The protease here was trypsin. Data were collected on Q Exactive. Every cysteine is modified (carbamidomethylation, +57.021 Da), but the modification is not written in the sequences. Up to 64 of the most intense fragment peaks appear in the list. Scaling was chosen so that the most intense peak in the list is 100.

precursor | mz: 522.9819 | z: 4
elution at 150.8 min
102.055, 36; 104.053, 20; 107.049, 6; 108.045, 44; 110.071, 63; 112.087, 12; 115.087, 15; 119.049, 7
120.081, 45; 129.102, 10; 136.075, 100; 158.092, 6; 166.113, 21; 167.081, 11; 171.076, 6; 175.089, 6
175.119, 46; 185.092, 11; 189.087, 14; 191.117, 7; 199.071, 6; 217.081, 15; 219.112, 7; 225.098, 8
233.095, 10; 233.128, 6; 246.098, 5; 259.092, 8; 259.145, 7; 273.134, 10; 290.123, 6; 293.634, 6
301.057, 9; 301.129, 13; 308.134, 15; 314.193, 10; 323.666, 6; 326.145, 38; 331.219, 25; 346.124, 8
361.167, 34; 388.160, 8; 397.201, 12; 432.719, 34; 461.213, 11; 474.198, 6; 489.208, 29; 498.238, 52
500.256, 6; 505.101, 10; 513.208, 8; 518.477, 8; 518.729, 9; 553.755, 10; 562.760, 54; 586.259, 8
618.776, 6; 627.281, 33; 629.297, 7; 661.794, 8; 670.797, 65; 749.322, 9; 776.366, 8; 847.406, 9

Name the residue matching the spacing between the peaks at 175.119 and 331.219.
The separation is 156.100, consistent with arginine (R) at residue mass 156.101.

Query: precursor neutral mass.
First m/z − 1.00728, then × 4: 2087.898 Da.

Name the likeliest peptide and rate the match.
1) TSHYPYSEEMAFEADRR 0.99

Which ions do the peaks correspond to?
102.06 -> imm. E, 104.05 -> imm. M, 110.07 -> imm. H, 112.09 -> imm. R-NH3, 120.08 -> imm. F, 136.08 -> imm. Y, 158.09 -> y1-NH3, 166.11 -> y2²⁺, 171.08 -> b2-H2O, 175.12 -> y1, 189.09 -> b2, 191.12 -> AF-CO internal, 199.07 -> SE-H2O internal, 217.08 -> SE internal, 219.11 -> AF internal, 225.10 -> SH internal, 259.09 -> EE internal, 259.15 -> y4²⁺, 273.13 -> HY-CO internal, 293.63 -> b5²⁺, 301.13 -> HY internal, 308.13 -> b3-H2O, 314.19 -> y2-NH3, 323.67 -> y5²⁺, 326.15 -> b3, 331.22 -> y2, 346.12 -> SEE internal, 388.16 -> SHY internal, 397.20 -> y6²⁺, 432.72 -> y7²⁺, 461.21 -> a4, 474.20 -> b8-H2O²⁺, 489.21 -> b4, 498.24 -> y8²⁺, 500.26 -> y4-NH3, 518.48 -> parent-H2O⁴⁺, 518.73 -> parent-NH3⁴⁺, 553.76 -> y9-H2O²⁺, 562.76 -> y9²⁺, 586.26 -> b5, 627.28 -> y10²⁺, 629.30 -> y5-NH3, 661.79 -> y11-H2O²⁺, 670.80 -> y11²⁺, 749.32 -> b6, 776.37 -> y6-NH3, 847.41 -> y7-NH3

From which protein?
Beta-glucuronidase (Bm7253, A0A0J9Y3Z7), residues 365 to 381.